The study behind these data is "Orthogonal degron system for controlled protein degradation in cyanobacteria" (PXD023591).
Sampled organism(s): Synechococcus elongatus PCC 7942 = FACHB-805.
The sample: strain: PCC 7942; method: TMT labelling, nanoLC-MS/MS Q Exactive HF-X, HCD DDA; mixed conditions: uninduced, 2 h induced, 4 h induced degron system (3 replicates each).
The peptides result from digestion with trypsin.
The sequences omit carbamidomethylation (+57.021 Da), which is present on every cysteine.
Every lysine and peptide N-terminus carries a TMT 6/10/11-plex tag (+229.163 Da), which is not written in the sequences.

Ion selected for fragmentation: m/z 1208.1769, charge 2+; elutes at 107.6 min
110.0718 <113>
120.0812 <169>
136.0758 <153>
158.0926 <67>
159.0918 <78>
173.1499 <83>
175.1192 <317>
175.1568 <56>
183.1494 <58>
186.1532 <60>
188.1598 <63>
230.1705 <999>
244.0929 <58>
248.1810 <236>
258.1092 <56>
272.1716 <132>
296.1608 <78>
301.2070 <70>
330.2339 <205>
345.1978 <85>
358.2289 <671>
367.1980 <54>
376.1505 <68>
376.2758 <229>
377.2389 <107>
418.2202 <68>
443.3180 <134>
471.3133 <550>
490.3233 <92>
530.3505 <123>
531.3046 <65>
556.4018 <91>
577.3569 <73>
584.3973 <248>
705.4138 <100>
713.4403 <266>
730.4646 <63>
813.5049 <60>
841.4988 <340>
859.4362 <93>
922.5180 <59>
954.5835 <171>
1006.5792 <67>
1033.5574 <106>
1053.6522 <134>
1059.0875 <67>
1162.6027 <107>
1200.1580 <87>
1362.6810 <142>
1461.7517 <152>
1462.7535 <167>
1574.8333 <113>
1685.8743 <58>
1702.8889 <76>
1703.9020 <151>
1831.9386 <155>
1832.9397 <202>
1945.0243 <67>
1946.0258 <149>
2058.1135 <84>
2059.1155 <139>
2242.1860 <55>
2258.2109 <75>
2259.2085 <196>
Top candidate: QLIEQIVAEENLQFLGWR - 90%
Precursor mass error: +9.6 ppm | Explained intensity: 70% | Bonds covered: 12 of 17 | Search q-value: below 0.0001 | Residues whose order the peaks leave open: A8-E9, N11-F14, G16-W17
Ion assignments:
m/z 230.1705: whole tag
m/z 358.2289: b1
m/z 471.3133: b2
m/z 841.4988: b5
m/z 175.1192: y1
m/z 713.4403: b4
m/z 584.3973: b3
m/z 330.2339: a1
m/z 1832.9397: y15 iso1
m/z 954.5835: b6
m/z 120.0812: immonium F
m/z 1462.7535: y12 iso1
m/z 1831.9386: y15
m/z 1461.7517: y12
m/z 1703.9020: y14 iso1
m/z 1946.0258: y16 iso1
m/z 1362.6810: y11
m/z 2059.1155: y17 iso1
m/z 1053.6522: b7
m/z 443.3180: a2
m/z 1574.8333: y13
m/z 1162.6027: y9
m/z 1033.5574: y8
m/z 556.4018: a3
m/z 2058.1135: y17
m/z 159.0918: immonium W
m/z 1702.8889: y14
m/z 418.2202: y3
m/z 1945.0243: y16
m/z 158.0926: y1-NH3
m/z 531.3046: y4
m/z 813.5049: a5
m/z 244.0929: int EN
m/z 1685.8743: y14-NH3
m/z 258.1092: int EQ